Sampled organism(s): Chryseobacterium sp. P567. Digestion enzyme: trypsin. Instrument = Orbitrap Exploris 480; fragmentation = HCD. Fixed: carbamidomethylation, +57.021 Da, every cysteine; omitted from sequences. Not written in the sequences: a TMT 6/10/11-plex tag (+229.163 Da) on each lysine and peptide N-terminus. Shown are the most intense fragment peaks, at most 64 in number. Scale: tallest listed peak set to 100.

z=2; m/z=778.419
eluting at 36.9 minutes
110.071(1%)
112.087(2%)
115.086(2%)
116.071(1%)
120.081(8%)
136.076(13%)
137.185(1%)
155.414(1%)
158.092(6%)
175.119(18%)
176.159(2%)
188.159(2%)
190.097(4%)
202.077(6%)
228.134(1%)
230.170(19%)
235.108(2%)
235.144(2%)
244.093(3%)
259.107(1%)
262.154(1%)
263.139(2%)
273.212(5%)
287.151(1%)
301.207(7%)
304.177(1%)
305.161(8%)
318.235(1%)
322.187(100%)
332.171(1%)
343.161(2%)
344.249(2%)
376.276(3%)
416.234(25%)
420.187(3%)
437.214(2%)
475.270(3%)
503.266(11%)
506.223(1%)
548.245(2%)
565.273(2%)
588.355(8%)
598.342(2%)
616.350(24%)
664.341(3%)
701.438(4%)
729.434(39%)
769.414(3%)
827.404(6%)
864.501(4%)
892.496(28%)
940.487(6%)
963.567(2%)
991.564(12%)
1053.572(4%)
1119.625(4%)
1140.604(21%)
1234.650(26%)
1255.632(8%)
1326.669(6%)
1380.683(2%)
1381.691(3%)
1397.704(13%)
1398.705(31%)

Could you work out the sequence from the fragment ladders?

The neutral mass of the precursor (m/z 778.419, 2+) is 1554.823 Da.

Starting from water plus a proton (19.018), the y series reads from the C-terminus:
y1 175.119: +156.101 = R
y2 322.187: +147.068 = F
y3 437.214: +115.027 = D
y4 565.273: +128.059 = Q
y5 664.341: +99.068 = V
y6 827.404: +163.063 = Y
y7 940.487: +113.083 = L/I
y8 1053.572: +113.085 = L/I
y9 1140.604: +87.032 = S
y10 1255.632: +115.028 = D
From the last y ion to the whole peptide (MH+): 300.20 = A with the terminal +229.16

b series, N-terminal residue first, counted from a proton (1.007):
b1 301.207: +300.200 = A with the terminal +229.16
b2 416.234: +115.027 = D
b3 503.266: +87.032 = S
b4 616.350: +113.084 = L/I
b5 729.434: +113.084 = L/I
b6 892.496: +163.062 = Y
b7 991.564: +99.068 = V
b8 1119.625: +128.061 = Q
b9 1234.650: +115.025 = D
Subtract the last b ion from the whole peptide (MH+, less water): 303.17 = a gap that may be F + R (this step gives no order)

The matching peptide is ADSLLYVQDFR; 1554.824 Da is its calculated mass. Caveat: nothing in these steps tells L from I.

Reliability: 99%
Ions assigned: 112.09 (immonium R-NH3), 120.08 (immonium F), 136.08 (immonium Y), 158.09 (y1-NH3), 175.12 (y1), 228.13 (int. VQ), 230.17 (cleaved tag), 235.14 (int. YV-CO), 244.09 (int. QD), 263.14 (int. YV), 273.21 (a1), 301.21 (b1), 304.18 (y2-H2O), 305.16 (y2-NH3), 322.19 (y2), 343.16 (int. VQD), 416.23 (b2), 420.19 (y3-NH3), 437.21 (y3), 475.27 (a3), 503.27 (b3), 506.22 (int. YVQD), 548.25 (y4-NH3), 565.27 (y4), 588.36 (a4), 598.34 (b4-H2O), 616.35 (b4), 664.34 (y5), 701.44 (a5), 729.43 (b5), 769.41 (p-H2O++), 827.40 (y6), 864.50 (a6), 892.50 (b6), 940.49 (y7), 963.57 (a7), 991.56 (b7), 1053.57 (y8), 1119.63 (b8), 1140.60 (y9), 1234.65 (b9), 1255.63 (y10)